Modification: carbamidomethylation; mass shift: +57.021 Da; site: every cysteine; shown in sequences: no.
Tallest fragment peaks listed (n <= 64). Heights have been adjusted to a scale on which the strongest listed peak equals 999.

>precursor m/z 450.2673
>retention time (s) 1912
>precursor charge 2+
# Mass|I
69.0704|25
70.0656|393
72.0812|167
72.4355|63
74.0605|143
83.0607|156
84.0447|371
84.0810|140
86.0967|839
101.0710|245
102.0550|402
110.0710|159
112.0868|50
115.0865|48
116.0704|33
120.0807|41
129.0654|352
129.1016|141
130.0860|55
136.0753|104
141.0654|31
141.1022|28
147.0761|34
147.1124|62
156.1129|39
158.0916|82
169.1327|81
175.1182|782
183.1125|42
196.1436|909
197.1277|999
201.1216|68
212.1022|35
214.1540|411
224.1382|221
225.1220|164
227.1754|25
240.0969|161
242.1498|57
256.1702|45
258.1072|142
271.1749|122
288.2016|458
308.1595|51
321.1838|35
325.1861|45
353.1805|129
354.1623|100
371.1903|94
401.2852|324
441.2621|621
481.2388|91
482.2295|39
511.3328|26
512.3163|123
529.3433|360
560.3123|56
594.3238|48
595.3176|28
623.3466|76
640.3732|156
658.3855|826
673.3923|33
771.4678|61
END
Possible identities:
1) QIEQILR 0.99
Formula: C39H70N12O12
Theoretical neutral mass: 898.5236 Da
Precursor mass error: -4.0 ppm
Matched intensity: 61%
Cleavages seen: 6 of 6
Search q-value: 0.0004
Protein match: Sulfurtransferase (NITMOv2_3597, A0A0K2GGM9)
Organism: Nitrospira moscoviensis
Measured neutral mass: 898.520 Da
Stretches of unproven order: none
Peak annotations:
84.04: immonium E-H2O
86.10: immonium L/I
101.07: a1
102.06: immonium E
112.09: immonium R-NH3
158.09: y1-NH3
175.12: y1
214.15: a2
224.14: b2-H2O
225.12: b2-NH3
227.18: int(IL)
240.10: int(EQ-H2O)
242.15: b2
258.11: int(EQ)
271.17: y2-NH3
288.20: y2
321.18: y5-NH3(2+)
353.18: b3-H2O
354.16: b3-NH3
371.19: b3
401.29: y3
441.26: parent-H2O(2+)
481.24: b4-H2O
511.33: y4-H2O
512.32: y4-NH3
529.34: y4
594.32: b5-H2O
640.37: y5-H2O
658.39: y5
771.47: y6

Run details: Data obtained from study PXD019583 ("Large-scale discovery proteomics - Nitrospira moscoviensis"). Species: Nitrospira moscoviensis. Sample conditions: run type: fraction series; strain: M-1; genome: NZ_CP011801.1; material: cells; medium: NOB mineral salts medium with nitrite; setting: membrane bioreactor, steady state; extract: soluble protein fraction, high pH reversed-phase fractionated; fraction: high pH fraction 3. The enzyme used for digestion was trypsin. Tandem mass spectra were obtained on Q Exactive.